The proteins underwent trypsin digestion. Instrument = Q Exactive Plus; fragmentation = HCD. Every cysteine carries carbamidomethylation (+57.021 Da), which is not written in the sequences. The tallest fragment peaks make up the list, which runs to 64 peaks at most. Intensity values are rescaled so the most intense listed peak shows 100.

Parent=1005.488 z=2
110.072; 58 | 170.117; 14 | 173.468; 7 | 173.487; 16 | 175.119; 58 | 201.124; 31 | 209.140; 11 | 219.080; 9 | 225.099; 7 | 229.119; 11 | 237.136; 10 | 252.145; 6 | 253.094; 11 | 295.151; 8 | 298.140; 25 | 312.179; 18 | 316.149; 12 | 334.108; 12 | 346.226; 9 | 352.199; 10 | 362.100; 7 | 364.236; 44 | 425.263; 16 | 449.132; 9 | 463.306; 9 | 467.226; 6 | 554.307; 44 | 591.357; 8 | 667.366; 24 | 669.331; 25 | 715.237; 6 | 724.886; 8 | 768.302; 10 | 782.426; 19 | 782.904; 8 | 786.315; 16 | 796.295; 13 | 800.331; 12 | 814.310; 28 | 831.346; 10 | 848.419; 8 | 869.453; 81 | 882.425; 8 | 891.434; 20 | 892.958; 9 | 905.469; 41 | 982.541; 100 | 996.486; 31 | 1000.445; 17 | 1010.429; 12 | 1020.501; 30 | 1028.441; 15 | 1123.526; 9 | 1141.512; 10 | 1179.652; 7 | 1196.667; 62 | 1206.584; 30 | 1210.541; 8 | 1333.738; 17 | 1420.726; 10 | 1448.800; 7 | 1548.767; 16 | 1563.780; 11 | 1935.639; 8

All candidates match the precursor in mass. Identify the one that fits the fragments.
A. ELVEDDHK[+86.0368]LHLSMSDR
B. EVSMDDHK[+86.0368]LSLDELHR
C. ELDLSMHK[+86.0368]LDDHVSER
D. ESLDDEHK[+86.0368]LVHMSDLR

EVSMDDHK[+86.0368]LSLDELHR, listed as B.

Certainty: 90%
Fragment ions: {"175.119": "y1 +R", "312.179": "y2 +H", "425.263": "y3 +L", "554.307": "y4 +E", "669.331": "y5 +D", "782.426": "y6 +L", "869.453": "y7 +S", "982.541": "y8 +L", "1196.667": "y9 +K[+86.0368]", "1333.738": "y10 +H", "667.366": "y10++", "724.886": "y11++ +D", "1563.780": "y12 +D", "891.434": "y14++ +SM", "229.119": "b2 +EV", "316.149": "b3 +S", "814.310": "b7", "1028.441": "b8 +K[+86.0368]", "1141.512": "b9 +L", "295.151": "y2-NH3", "1179.652": "y9-NH3", "882.425": "y14-H2O++", "298.140": "b3-H2O", "796.295": "b7-H2O", "1010.429": "b8-H2O", "1123.526": "b9-H2O", "1210.541": "b10-H2O", "201.124": "a2", "786.315": "a7", "1000.445": "a8", "996.486": "precursor-H2O++", "219.080": "int SM", "225.099": "int DH-CO", "253.094": "int DH", "334.108": "int SMD", "352.199": "int HK[+86.0368]", "467.226": "int DHK[+86.0368]", "110.072": "imm(H)"}